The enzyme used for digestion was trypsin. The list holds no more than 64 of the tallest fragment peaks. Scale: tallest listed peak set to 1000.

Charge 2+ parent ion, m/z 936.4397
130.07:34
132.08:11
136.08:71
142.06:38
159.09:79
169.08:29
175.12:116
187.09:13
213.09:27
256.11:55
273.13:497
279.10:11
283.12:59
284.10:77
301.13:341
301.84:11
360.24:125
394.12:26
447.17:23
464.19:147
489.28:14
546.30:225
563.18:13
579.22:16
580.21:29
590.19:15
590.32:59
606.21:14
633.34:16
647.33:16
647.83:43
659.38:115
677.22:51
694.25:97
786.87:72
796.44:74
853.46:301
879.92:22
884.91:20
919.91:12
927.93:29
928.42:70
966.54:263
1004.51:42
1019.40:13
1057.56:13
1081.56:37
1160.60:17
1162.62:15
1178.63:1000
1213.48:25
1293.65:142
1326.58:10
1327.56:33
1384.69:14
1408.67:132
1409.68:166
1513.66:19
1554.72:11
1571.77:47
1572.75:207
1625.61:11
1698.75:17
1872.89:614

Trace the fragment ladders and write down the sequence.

The neutral mass of the precursor (m/z 936.4397, 2+) is 1870.865 Da.

y-ion ladder, read starting at the C-terminus, from H2O plus a proton (19.018):
y1 175.12: +156.10 = R
y3 360.24: +185.12 = a gap that could be G + K
y4 489.28: +129.04 = E
y5 546.30: +57.02 = G
y6 659.38: +113.08 = L/I
y7 796.44: +137.06 = H
y8 853.46: +57.02 = G
y9 966.54: +113.08 = L/I
y10 1081.56: +115.02 = D
y11 1178.63: +97.07 = P
y12 1293.65: +115.02 = D
y13 1408.67: +115.02 = D
End of the y ladder to MH+: 463.20 = a gap (residues unknown)

The b ladder begins at 1.007 (a proton) and is read from the N-terminus:
b2 301.13: +300.12 = a gap that could be H + Y, or N + W
b3 464.19: +163.06 = Y
b4 579.22: +115.03 = D
b5 694.25: +115.03 = D
b 1019.40: +325.15 = a gap (residues unknown)
b 1213.48: +194.08 = a gap that could be G + H
b 1326.58: +113.10 = L/I

Result: [300.12 Da]YDDPDLGHLGE[185.12 Da]R, incomplete where a mass is shown. L = Leu or Ile.

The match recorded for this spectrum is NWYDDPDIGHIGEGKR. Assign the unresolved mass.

- NW: calculated 300.122, observed 300.12
- GK: calculated 185.116, observed 185.12
Peptide mass: 1870.860 Da (calculated).

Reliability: 0.99
Matched peaks: y11 = 1178.63; a2 = 273.13; b2 = 301.13; y8 = 853.46; y9 = 966.54; y5 = 546.30; y13 M+1 = 1409.68; b3 = 464.19; y12 = 1293.65; y13 = 1408.67; y3 = 360.24; y1 = 175.12; y6 = 659.38; b5 = 694.25; imm. W = 159.09; b2-NH3 = 284.10; y7 = 796.44; imm. Y = 136.08; b2-H2O = 283.12; b5-NH3 = 677.22; y10 = 1081.56; p-NH3²⁺ = 927.93; internal DP = 213.09; internal YDD = 394.12; b10 = 1213.48; b3-NH3 = 447.17; y11-H2O = 1160.60; y12²⁺ = 647.33; b4 = 579.22; internal PDIGHI = 633.34; y4 = 489.28; b8 = 1019.40; y14-NH3 = 1554.72; internal YD = 279.10; b11 = 1326.58